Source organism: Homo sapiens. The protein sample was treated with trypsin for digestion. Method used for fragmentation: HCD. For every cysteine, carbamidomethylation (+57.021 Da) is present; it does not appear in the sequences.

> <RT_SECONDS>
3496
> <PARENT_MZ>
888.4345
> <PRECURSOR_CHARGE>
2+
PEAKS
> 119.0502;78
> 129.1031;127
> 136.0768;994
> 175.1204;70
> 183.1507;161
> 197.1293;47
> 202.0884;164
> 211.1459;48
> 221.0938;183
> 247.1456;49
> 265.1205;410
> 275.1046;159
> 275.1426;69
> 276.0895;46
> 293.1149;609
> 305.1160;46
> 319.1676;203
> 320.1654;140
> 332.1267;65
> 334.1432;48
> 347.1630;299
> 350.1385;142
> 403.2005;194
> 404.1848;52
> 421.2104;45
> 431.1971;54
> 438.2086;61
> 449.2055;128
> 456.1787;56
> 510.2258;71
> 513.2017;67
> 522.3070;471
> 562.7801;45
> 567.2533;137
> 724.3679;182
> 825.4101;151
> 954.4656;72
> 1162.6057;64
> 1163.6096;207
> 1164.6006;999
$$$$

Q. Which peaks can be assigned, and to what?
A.
Imm-Y	136.0768
y1	175.1204
int PL-CO	183.1507
int VP	197.1293
int PL	211.1459
int YG	221.0938
a2	265.1205
b2-H2O	275.1046
b2	293.1149
int YGV	320.1654
int EYG-H2O	332.1267
int EYG	350.1385
int EYGV	449.2055
b3	456.1787
b4	513.2017
y4	522.3070
y6	724.3679
y7	825.4101
y8	954.4656
y10	1164.6006

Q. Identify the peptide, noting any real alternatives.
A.
1. YEYGVPLQ[+0.9840]TSDSFLR - firm

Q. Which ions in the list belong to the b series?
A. b2, b3 and b4.

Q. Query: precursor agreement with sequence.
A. We calculate m/z 888.4280, so the error is +7.4 ppm.

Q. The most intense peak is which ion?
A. m/z 1164.6006 = y10; the last 10 residues (PLQTSDSFLR), charge 1+.

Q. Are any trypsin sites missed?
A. Missed sites: 0.